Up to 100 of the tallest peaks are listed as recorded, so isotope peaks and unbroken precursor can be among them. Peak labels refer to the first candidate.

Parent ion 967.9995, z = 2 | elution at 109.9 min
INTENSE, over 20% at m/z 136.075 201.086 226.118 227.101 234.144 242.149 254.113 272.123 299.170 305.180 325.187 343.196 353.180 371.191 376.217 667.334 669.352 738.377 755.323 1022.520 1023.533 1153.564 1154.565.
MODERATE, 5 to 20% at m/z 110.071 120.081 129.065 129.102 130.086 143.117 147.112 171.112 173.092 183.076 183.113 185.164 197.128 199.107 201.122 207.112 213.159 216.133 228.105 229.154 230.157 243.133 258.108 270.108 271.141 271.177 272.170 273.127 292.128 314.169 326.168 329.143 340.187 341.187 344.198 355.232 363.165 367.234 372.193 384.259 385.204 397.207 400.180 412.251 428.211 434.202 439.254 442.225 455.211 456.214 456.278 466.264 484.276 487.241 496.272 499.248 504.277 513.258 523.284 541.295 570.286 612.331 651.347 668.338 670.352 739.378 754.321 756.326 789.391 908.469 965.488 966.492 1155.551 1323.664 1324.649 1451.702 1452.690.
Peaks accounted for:
129.065,internal GA
129.102,y1-H2O
130.086,y1-NH3
136.075,Y immonium
143.117,internal AV-CO
147.112,y1
171.112,internal AV
173.092,a2
183.076,b2-H2O
185.164,internal VL-CO
201.086,b2
213.159,internal VL
216.133,y2-H2O
234.144,y2
242.149,internal AAV
254.113,b3-H2O
271.141,internal QAA
272.123,b3
273.127,b3 iso1
292.128,internal YQ
299.170,internal LGAG
305.180,y3
343.196,a4
344.198,a4 iso1
353.180,b4-H2O
355.232,internal AAVL
363.165,internal AYQ
371.191,b4
372.193,b4 iso1
376.217,y4
434.202,internal AYQA
456.278,a5
466.264,b5-H2O
484.276,b5
504.277,y5
523.284,b6-H2O
541.295,b6
612.331,b7
651.347,b8-H2O
667.334,y6
668.338,y6 iso1
669.352,b8
670.352,b8 iso1
738.377,y7
739.378,y7 iso1
908.469,y9
965.488,y10
966.492,y10 iso1
1022.520,y11
1153.564,y12
1154.565,y12 iso1
1323.664,y14
Proposed peptide: EAAVLGAGIMGGGIAYQAASK
ID confidence: high
Competing matches: none in contention
Matched intensity: 64%; Residues whose order the peaks leave open: E1-A2, G13-I14

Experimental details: Enzymatic digestion was performed using trypsin. Note that the data were acquired on Q Exactive with HCD fragmentation.